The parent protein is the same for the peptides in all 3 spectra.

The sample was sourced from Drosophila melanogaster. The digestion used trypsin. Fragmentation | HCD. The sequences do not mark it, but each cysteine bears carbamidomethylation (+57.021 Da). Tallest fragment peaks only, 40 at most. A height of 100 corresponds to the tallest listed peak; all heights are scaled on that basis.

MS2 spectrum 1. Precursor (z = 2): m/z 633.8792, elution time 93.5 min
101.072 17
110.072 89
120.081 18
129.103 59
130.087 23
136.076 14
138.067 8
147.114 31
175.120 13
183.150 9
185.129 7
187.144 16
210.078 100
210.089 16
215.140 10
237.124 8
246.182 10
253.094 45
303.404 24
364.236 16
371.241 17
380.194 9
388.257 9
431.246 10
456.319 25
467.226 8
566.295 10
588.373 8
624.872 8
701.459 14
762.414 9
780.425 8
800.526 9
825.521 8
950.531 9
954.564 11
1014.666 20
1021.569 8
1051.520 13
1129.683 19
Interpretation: HDTLVLTVAAVK
Confidence in the match: 99%
Labelled peaks: {"147.114": "y(1) +K", "246.182": "y(2) +V", "388.257": "y(4) +AA", "588.373": "y(6) +TV", "701.459": "y(7) +L", "800.526": "y(8) +V", "1014.666": "y(10) +TL", "1129.683": "y(11) +D", "253.094": "b(2) +HD", "467.226": "b(4) +TL", "566.295": "b(5) +V", "780.425": "b(7) +LT", "950.531": "b(9) +VA", "1021.569": "b(10) +A", "129.103": "y(1)-H2O", "130.087": "y(1)-NH3", "762.414": "b(7)-H2O", "431.246": "b(8)-H2O^2", "624.872": "precursor-H2O^2", "187.144": "int TL-CO", "215.140": "int TL", "110.072": "imm(H)"}

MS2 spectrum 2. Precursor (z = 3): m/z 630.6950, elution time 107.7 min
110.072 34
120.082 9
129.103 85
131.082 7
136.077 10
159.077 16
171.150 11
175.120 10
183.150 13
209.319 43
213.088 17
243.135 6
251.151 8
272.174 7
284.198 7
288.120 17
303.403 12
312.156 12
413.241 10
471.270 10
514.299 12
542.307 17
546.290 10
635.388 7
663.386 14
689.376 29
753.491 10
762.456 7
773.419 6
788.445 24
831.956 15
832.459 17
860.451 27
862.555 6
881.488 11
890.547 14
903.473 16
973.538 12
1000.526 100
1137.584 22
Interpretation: KVGLIELHPDVFAAQPR
Confidence in the match: 99%
Labelled peaks: {"175.120": "y(1) +R", "272.174": "y(2) +P", "471.270": "y(4) +AQ", "542.307": "y(5) +A", "689.376": "y(6) +F", "788.445": "y(7) +V", "903.473": "y(8) +D", "1000.526": "y(9) +P", "1137.584": "y(10) +H", "831.956": "y(15)^2", "881.488": "y(16)^2 +V", "753.491": "b(7)", "890.547": "b(8) +H", "862.555": "a(8)", "213.088": "int PD", "243.135": "int IE", "251.151": "int LH", "284.198": "int GLI", "312.156": "int PDV", "413.241": "int GLIE", "110.072": "imm(H)", "120.082": "imm(F)", "832.459": "y(15)^2 M+1"}

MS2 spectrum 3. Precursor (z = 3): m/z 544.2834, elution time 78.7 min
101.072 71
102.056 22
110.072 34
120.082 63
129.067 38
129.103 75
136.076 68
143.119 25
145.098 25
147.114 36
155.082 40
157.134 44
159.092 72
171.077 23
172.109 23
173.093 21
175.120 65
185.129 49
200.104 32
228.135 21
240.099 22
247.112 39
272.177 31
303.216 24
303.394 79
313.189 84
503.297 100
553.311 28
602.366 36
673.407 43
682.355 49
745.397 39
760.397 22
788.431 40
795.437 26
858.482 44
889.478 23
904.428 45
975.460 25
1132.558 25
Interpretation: QAWIENTDAVAERK
Confidence in the match: 90%
Labelled peaks: {"147.114": "y(1) +K", "303.216": "y(2) +R", "503.297": "y(4) +AE", "602.366": "y(5) +V", "673.407": "y(6) +A", "788.431": "y(7) +D", "889.478": "y(8) +T", "1132.558": "y(10) +EN", "200.104": "b(2) +QA", "129.103": "y(1)-H2O", "101.072": "a(1)", "172.109": "a(2)", "102.056": "imm(E)", "159.092": "imm(W)"}

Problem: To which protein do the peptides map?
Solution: Large ribosomal subunit protein uL4m (mRpL4, Q9V3D0).

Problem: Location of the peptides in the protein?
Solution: QAWIENTDAVAERK (66-79), KVGLIELHPDVFAAQPR (79-95), HDTLVLTVAAVK (258-269).

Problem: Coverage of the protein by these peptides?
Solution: 42/296 residues (14%).